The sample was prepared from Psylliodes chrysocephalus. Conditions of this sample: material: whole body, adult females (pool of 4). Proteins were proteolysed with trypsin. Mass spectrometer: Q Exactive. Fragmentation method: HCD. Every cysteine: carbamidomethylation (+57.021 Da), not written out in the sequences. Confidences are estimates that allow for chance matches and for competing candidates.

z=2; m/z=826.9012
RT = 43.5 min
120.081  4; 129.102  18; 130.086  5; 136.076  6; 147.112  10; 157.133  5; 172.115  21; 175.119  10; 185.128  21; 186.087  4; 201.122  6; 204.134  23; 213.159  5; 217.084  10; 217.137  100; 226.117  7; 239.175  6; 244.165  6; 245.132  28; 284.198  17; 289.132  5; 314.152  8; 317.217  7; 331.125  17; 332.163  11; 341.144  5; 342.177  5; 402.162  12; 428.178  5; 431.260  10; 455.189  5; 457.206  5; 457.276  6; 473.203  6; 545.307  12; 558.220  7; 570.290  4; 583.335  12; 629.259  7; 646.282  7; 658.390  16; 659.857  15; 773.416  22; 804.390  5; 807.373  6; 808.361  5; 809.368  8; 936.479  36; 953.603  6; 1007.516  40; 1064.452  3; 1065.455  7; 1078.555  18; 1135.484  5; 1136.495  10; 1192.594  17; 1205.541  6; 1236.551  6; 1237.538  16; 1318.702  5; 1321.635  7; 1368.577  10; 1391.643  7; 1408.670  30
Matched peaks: 147.11: y1 +K | 204.13: y2 +G | 317.22: y3 +I | 431.26: y4 +N | 545.31: y5 +N | 658.39: y6 +L | 773.42: y7 +D | 936.48: y8 +Y | 1007.52: y9 +A | 1078.56: y10 +A | 1192.59: y11 +N | 1321.64: y12 +E | 1408.67: y13 +S | 245.13: b2 +MI | 332.16: b3 +S | 646.28: b6 +ENA | 129.10: y1-H2O | 130.09: y1-NH3 | 1391.64: y13-NH3 | 314.15: b3-H2O | 558.22: b5-NH3 | 629.26: b6-NH3 | 217.14: a2 | 186.09: internal NA | 201.12: internal IS | 217.08: internal SE | 331.13: internal SEN | 342.18: internal LNN | 402.16: internal SENA | 457.21: internal DLNN | 136.08: Y immonium
Likeliest peptide: MISENAAYDLNNIGK - high, 99%
Modified residues: none
Precursor error: +0.2 ppm
Cleavages seen: 13 of 14
Protein: Cytosol aminopeptidase (PSYICH_LOCUS6990, A0A9P0CPN5)
Stretches of unproven order: M1-I2